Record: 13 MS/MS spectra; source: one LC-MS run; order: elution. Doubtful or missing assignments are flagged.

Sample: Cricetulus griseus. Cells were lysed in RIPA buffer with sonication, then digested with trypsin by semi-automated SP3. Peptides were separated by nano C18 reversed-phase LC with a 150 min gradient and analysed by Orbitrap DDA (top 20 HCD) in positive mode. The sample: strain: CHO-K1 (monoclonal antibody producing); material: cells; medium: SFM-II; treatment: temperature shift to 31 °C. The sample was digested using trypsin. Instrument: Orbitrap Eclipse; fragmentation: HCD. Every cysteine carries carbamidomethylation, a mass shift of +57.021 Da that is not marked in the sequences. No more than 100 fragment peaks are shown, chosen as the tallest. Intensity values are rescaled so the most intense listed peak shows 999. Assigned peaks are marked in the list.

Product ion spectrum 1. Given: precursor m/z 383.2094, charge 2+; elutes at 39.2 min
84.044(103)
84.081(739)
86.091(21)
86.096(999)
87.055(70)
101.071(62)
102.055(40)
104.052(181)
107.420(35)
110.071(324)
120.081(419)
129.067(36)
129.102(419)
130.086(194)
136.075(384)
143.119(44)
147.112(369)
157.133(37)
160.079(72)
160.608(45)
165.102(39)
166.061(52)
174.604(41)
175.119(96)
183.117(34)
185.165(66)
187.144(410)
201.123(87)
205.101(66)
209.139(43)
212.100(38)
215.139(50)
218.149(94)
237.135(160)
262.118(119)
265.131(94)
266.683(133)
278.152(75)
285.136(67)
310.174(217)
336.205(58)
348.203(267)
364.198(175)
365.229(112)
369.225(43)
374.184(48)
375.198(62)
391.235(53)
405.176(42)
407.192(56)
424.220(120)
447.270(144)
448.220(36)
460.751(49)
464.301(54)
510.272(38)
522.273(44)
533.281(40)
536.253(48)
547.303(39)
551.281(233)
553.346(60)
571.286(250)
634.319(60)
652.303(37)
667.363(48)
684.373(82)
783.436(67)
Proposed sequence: none found
Neutral mass: 764.404 Da
A peptide near this m/z would explain some peaks: KVHVIFNYK (3+), giving 147.112 [y_1], 310.174 [y_2], 365.229 [b_3], 424.220 [y_3], 464.301 [b_4], 571.286 [y_4], 684.373 [y_5], 783.436 [y_6]

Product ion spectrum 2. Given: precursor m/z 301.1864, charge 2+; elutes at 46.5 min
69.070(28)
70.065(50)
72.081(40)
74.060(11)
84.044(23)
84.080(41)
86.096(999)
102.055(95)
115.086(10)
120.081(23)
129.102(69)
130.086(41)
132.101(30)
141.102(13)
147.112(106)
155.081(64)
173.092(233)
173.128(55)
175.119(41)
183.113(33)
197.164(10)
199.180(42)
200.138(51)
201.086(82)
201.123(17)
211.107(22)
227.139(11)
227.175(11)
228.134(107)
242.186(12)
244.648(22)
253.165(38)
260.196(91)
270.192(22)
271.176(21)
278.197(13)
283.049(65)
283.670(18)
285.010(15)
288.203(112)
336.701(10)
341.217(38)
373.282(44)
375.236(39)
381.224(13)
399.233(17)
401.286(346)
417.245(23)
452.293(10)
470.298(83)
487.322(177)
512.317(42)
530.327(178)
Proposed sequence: unknown
Neutral mass: 600.358 Da

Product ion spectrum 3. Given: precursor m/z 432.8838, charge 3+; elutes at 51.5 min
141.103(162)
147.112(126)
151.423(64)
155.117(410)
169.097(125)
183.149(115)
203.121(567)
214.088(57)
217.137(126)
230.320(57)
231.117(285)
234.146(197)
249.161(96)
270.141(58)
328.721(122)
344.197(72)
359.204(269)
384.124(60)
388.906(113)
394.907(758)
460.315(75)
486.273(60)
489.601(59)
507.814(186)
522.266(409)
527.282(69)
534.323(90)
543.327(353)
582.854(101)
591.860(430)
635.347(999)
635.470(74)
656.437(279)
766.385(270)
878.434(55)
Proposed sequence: not identified
Neutral mass: 1295.630 Da

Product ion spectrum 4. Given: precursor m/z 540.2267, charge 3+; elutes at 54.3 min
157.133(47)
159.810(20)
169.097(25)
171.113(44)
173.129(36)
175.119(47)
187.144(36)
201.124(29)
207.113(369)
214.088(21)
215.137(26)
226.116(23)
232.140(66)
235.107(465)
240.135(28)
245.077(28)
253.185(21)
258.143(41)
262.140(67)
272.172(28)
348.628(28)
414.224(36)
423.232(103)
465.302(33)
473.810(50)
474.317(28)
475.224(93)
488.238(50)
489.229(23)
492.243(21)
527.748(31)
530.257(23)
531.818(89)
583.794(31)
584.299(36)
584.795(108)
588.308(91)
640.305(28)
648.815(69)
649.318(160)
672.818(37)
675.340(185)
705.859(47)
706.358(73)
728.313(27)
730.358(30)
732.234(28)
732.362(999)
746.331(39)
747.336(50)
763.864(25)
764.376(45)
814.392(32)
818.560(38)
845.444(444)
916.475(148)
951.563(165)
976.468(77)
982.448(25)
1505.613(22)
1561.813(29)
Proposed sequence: unassigned
Neutral mass: 1617.658 Da

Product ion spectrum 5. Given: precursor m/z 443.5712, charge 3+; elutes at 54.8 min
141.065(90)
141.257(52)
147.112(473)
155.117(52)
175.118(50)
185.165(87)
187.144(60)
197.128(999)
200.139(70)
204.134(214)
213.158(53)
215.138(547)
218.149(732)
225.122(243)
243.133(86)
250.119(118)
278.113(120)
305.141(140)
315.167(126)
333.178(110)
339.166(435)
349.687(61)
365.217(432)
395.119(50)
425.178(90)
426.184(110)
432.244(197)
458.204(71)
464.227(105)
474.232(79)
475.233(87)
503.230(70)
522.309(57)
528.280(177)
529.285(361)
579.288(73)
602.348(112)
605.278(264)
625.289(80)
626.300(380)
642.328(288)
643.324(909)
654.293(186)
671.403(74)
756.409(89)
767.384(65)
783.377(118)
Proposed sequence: unassigned
Neutral mass: 1327.692 Da

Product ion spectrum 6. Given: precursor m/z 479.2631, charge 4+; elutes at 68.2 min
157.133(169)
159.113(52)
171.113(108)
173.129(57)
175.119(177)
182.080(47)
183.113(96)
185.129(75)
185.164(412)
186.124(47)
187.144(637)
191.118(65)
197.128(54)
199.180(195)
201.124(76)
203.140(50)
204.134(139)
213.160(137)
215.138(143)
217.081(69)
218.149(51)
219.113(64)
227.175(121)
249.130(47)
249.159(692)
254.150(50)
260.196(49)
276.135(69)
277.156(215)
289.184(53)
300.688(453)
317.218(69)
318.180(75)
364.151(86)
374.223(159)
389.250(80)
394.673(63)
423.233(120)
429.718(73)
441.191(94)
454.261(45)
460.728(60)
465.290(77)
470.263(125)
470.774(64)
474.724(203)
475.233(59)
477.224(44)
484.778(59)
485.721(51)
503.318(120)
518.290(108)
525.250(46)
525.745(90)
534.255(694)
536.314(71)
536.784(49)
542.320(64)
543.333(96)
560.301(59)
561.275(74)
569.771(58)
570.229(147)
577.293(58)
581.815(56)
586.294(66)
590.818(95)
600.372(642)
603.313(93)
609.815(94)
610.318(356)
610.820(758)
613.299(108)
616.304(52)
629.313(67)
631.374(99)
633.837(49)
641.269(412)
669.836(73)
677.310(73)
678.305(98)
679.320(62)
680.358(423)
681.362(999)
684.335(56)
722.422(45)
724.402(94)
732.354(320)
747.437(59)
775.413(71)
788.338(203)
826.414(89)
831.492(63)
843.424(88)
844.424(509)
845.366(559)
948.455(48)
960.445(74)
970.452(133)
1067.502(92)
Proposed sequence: not identified
Neutral mass: 1913.023 Da

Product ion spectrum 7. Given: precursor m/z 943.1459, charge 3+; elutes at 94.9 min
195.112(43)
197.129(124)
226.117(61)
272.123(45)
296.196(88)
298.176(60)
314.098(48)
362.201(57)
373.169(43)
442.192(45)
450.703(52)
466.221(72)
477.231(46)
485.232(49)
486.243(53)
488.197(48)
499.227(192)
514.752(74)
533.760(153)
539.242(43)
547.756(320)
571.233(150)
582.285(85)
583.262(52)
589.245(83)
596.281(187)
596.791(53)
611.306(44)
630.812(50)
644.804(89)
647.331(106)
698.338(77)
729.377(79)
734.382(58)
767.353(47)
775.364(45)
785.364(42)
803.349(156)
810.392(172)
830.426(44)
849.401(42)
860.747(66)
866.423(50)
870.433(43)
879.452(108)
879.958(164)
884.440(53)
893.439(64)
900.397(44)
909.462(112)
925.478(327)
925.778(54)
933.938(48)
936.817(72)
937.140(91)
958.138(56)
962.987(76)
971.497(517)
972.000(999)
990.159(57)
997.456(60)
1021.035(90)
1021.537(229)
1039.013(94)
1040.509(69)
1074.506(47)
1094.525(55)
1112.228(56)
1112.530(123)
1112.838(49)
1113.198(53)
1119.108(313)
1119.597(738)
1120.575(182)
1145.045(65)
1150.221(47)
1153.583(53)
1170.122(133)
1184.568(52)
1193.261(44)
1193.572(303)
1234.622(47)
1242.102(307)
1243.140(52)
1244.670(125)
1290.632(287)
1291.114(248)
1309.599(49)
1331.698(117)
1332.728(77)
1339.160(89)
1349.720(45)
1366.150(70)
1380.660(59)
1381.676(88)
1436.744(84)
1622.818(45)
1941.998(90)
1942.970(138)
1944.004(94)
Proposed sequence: unidentified
Neutral mass: 2826.416 Da
A peptide near this m/z would explain some peaks: YGPQYGHPPPPPPPPDYGPHADSPVLMVYGLDQSK (4+), giving 362.201 [y_3], 477.231 [y_4], 803.349 [b_7], 900.397 [b_8], 909.462 [y_8], 997.456 [b_9], 1040.509 [y_9], 1349.720 [y_12], 1436.744 [y_13], 1622.818 [y_15]

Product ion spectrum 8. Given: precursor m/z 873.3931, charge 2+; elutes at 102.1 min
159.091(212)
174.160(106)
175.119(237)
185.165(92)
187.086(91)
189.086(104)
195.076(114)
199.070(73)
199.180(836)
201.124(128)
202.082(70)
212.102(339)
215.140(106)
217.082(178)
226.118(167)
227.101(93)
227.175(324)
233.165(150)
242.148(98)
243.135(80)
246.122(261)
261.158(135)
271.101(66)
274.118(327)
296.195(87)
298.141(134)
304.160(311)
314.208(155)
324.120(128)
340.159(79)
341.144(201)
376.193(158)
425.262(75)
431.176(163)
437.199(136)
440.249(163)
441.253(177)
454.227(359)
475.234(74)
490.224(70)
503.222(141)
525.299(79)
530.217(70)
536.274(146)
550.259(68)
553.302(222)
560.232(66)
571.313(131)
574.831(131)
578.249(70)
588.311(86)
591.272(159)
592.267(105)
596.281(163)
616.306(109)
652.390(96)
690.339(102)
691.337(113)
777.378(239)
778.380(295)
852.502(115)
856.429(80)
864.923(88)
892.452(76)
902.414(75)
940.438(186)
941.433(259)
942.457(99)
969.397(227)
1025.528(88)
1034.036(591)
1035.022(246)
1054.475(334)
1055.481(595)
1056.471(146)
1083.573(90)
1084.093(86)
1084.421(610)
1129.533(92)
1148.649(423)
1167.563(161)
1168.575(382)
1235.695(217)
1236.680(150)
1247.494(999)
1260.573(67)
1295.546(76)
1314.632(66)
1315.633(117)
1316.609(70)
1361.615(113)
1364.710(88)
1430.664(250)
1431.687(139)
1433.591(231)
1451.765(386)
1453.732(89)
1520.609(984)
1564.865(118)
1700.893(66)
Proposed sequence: unassigned
Neutral mass: 1744.772 Da
A peptide near this m/z would explain some peaks: DTVDFLNYSVTADER (2+), giving 175.119 [y_1], 217.082 [b_2], 304.160 [y_2], 431.176 [b_4], 490.224 [y_4], 578.249 [b_5], 591.272 [y_5], 690.339 [y_6], 777.378 [y_7], 940.438 [y_8], 1054.475 [y_9], 1167.563 [y_10], 1314.632 [y_11]

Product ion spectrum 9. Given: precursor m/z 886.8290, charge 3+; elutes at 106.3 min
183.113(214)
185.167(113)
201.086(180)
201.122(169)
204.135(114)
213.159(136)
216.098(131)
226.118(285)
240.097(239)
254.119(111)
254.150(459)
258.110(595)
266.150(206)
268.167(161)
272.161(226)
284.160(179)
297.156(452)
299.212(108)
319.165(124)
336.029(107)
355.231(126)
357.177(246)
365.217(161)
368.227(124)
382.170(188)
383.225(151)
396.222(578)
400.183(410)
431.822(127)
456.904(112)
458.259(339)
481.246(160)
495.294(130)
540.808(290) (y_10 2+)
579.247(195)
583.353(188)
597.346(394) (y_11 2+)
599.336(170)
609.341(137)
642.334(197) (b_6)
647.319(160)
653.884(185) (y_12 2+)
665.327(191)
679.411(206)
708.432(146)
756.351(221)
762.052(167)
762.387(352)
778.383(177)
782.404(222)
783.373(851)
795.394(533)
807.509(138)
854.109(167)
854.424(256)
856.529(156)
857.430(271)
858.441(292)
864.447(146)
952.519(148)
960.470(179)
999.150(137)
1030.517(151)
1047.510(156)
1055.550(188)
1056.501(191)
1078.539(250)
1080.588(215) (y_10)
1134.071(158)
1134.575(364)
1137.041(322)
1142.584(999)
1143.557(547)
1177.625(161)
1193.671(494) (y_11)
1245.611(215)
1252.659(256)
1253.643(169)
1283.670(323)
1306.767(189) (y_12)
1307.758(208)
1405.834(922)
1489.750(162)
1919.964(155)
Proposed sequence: EGVDKIRLTGGEPLIRPDVVDIVAP (0.35)
Neutral mass: 2657.465 Da

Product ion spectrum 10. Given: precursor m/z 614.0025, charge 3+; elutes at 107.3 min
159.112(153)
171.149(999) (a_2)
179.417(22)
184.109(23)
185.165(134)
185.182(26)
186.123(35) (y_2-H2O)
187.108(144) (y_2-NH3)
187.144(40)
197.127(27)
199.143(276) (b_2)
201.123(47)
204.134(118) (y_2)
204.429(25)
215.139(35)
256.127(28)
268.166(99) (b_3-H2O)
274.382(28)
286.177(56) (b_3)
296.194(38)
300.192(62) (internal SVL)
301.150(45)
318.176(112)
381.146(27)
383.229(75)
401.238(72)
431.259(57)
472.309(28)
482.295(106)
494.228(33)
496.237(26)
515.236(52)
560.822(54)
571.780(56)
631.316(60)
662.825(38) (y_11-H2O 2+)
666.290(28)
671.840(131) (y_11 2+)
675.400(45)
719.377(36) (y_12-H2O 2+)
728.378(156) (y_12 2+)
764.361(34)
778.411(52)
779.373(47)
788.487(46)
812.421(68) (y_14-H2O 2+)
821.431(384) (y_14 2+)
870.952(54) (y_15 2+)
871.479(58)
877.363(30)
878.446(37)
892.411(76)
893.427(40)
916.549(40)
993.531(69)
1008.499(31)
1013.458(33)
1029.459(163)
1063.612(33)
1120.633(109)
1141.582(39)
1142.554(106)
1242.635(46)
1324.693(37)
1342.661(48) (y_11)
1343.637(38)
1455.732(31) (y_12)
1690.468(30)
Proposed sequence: VVSVLPIKHQDWM(ox)SGK (0.35)
Neutral mass: 1838.986 Da

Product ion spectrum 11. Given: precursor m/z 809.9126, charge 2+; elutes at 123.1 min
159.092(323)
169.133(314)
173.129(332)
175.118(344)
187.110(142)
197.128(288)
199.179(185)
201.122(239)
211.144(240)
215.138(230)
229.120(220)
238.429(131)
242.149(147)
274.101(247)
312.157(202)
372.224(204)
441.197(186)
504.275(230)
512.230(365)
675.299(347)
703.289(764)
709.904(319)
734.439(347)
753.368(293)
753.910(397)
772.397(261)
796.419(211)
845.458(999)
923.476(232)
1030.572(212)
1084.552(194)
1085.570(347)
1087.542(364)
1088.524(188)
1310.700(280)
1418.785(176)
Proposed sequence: no confident match
Neutral mass: 1617.811 Da

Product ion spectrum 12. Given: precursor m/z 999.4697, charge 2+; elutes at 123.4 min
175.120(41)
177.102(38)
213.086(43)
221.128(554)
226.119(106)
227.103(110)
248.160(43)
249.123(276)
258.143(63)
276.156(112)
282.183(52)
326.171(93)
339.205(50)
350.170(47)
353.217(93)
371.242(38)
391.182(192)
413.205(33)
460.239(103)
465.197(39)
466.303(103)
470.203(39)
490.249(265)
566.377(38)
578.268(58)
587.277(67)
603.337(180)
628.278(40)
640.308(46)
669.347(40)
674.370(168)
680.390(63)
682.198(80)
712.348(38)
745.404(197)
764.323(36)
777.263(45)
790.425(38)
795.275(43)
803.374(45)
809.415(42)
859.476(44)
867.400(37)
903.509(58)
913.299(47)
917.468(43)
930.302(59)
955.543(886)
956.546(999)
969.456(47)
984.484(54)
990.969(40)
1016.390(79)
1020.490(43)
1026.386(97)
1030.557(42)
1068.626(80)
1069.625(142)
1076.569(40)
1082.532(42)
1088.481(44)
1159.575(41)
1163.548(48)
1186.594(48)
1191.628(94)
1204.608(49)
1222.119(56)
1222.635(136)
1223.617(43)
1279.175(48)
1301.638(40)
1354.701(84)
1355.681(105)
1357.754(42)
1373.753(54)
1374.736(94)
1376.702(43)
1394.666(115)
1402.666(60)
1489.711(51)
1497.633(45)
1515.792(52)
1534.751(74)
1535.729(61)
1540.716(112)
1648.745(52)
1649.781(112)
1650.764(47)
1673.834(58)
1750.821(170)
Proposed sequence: no confident match
Neutral mass: 1996.925 Da

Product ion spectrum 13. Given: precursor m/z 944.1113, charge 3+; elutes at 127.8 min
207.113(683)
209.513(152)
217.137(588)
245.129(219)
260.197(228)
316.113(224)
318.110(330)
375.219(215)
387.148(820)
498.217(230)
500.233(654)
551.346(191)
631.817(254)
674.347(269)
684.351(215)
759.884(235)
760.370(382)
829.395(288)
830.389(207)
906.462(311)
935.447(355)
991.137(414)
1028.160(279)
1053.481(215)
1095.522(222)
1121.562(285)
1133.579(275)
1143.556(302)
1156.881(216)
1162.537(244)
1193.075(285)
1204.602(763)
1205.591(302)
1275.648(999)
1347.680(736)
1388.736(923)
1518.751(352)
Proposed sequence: unknown
Neutral mass: 2829.312 Da